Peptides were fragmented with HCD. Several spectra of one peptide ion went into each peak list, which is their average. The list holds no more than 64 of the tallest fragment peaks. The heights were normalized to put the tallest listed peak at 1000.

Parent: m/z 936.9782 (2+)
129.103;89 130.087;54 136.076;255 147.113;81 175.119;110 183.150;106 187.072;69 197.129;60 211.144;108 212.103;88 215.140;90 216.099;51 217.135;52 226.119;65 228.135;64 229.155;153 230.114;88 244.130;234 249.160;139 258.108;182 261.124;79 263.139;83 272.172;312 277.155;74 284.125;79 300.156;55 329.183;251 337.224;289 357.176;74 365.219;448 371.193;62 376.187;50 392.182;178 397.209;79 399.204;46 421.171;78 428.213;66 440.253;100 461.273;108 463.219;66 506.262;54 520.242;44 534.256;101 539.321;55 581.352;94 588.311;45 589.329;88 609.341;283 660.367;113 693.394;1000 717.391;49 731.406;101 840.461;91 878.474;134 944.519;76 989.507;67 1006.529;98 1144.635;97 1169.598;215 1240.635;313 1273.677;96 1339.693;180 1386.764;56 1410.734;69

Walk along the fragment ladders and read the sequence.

Precursor: m/z 936.9782; charge: 2+; neutral mass: 1871.942 Da.

y-ion series, C-terminus onward, starting at 19.018 (water plus a proton):
y1 147.113: +128.095 = K
y(n) 461.273: +314.160 = a gap consistent with K + W
y(n) 589.329: +128.056 = Q
y(n) 660.367: +71.038 = A
y(n) 731.406: +71.039 = A
y(n) 878.474: +147.068 = F
y(n) 1006.529: +128.055 = Q
y(n) 1169.598: +163.069 = Y
y(n) 1240.635: +71.037 = A
y(n) 1339.693: +99.058 = V
y(n) 1410.734: +71.041 = A
Delta (MH+ - last y): 462.22 = residues not identified by this step

b series, N-terminal end first, starting from the mass of a proton (1.007):
b2 277.155: +276.148 = a gap consistent with L/I + Y
b3 392.182: +115.027 = D
b4 463.219: +71.037 = A
b5 534.256: +71.037 = A

What the steps support is [gap 276.148]DAAVAYQFAAQ[gap 314.160]K; they leave the rest open.

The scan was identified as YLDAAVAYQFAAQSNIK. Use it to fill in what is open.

276.148: YL, 276.147 by calculation
314.160: SNI, 314.159 by calculation
Peptide mass: 1871.942 Da (calculated).

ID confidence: secure
Peak identities: y1-H2O at 129.103, y1-NH3 at 130.087, Imm-Y at 136.076, y1 at 147.113, a2 at 249.160, int DAA at 258.108, b2 at 277.155, int LDA at 300.156, int DAAV at 357.176, int LDAA at 371.193, b3 at 392.182, y4 at 461.273, b4 at 463.219, a5 at 506.262, b5 at 534.256, y5 at 589.329, y6 at 660.367, y7 at 731.406, y8 at 878.474, y9-NH3 at 989.507, y9 at 1006.529, y10 at 1169.598, y11 at 1240.635, y12 at 1339.693, y13 at 1410.734